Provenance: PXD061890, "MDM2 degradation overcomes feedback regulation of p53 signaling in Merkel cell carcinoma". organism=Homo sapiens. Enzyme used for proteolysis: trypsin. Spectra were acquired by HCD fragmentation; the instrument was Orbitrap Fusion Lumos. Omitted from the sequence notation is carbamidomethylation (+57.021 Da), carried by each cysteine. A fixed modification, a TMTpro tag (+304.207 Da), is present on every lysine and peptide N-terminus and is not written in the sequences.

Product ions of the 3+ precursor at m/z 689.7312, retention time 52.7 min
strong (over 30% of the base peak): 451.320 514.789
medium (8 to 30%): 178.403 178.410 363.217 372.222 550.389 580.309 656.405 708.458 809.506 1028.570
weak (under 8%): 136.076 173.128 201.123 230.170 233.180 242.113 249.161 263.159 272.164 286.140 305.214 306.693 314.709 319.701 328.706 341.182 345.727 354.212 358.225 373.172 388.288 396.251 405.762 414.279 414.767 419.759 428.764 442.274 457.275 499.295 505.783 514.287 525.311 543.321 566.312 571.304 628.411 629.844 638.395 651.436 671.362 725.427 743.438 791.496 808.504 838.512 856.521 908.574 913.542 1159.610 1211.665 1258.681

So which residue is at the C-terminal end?
K (lysine).

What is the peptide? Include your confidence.
HTLSIGDMVTGTVK
How sure: confident, 99%

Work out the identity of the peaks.
y1 (451.320), y2 (550.389), y3 (651.436), y4 (708.458), y5 (809.506), y6 (908.574), y9 (1211.665), b1 (442.274), b2 (543.321), b2(2+) (272.164), b3 (656.405), b3(2+) (328.706), b4 (743.438), b4(2+) (372.222), b5 (856.521), b5(2+) (428.764), b6 (913.542), b6(2+) (457.275), b7 (1028.570), b7(2+) (514.789), b8 (1159.610), b8(2+) (580.309), b9 (1258.681), b9(2+) (629.844), y4-H2O(2+) (345.727), y5-H2O (791.496), y5-H2O(2+) (396.251), b2-H2O (525.311), b2-H2O(2+) (263.159), b3-H2O (638.395), b3-H2O(2+) (319.701), b4-H2O (725.427), b4-H2O(2+) (363.217), b5-H2O (838.512), b5-H2O(2+) (419.759), b7-H2O(2+) (505.783), b8-H2O(2+) (571.304), b10-H2O(2+) (671.362), a1 (414.279), a3 (628.411), int LS-CO (173.128), int LS (201.123), int IGD (286.140), int SIGD (373.172), tag ion (305.214)